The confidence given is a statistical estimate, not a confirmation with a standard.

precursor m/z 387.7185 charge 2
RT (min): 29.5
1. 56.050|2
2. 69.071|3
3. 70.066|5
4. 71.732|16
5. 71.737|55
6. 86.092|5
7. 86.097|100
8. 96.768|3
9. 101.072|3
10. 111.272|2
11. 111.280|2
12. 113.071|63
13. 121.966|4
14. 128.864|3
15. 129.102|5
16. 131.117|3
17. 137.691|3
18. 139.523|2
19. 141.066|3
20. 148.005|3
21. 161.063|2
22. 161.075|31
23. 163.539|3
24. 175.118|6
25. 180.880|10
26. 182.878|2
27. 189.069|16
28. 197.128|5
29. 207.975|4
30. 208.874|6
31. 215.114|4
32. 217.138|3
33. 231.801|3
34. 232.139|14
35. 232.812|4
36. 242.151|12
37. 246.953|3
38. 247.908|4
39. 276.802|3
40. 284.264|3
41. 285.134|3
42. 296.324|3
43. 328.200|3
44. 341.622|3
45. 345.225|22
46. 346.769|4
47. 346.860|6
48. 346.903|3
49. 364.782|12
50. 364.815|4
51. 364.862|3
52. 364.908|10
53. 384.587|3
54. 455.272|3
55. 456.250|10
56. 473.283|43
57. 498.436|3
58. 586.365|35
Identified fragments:
86.097	imm L/I
101.072	imm Q
161.075	a2
175.118	y1
189.069	b2
215.114	y2-17
232.139	y2
242.151	int(IQ)
328.200	y3-17
345.225	y3
455.272	y4-18
456.250	y4-17
473.283	y4
586.365	y5
Likeliest peptide: GMIQLGR
Probability correct: 0.99
Modified residues: none; Formula: C32H59N11O9S; Intensity explained: 51%; Bond coverage: 5 of 6; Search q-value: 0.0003; Measured neutral mass: 773.422 Da; Order not fixed by the main ion series: G1-M2

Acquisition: This one is from Rattus norvegicus. Sample conditions: treatment: vehicle (DMSO); dose: 0 µM (1% DMSO); time: 24 h. Digestion protease: trypsin. Instrument | Q Exactive.